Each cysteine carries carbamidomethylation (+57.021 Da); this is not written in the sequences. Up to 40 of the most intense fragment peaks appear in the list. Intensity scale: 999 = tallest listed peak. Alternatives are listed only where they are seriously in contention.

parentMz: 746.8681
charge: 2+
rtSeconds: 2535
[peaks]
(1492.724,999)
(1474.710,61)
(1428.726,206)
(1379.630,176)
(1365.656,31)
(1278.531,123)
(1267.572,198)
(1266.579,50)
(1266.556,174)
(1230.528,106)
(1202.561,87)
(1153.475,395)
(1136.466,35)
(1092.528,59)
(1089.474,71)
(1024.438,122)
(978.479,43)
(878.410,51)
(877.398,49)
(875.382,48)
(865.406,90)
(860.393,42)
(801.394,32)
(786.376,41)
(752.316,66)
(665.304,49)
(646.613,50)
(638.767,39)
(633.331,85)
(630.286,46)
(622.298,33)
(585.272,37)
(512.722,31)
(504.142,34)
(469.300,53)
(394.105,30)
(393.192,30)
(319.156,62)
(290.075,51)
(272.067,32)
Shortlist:
1. LLIEM(+15.99)EDWKGDK, probability 99%
Bond coverage: 7 of 11
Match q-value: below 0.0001
Source protein: Fibrinogen beta chain (FGB, P02676)
Taxon: Bos taurus
Ions assigned: 319.156 y3; 633.331 y5; 877.398 y7; 1024.438 y8; 512.722 y8(2+); 1153.475 y9; 1266.556 y10; 1379.630 y11; 469.300 b4; 860.393 b7; 1089.474 y9-CH4SO; 1136.466 y9-NH3; 1202.561 y10-CH4SO; 665.304 b11-NH3(2+); 1492.724 prec
Probably co-isolated: ECLNLLNDM(+15.99)TQK/2 at m/z 747.85, with 630.286 b5; 752.316 y6; 865.406 y7; 978.479 y8; 1092.528 y9

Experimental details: Species: Bos taurus. The sample: strain: Holstein (donor dams); material: pooled embryos; setting: developed in vivo; time: 8-12 cell stage. The enzyme used for digestion was trypsin. MS/MS acquired on timsTOF Pro.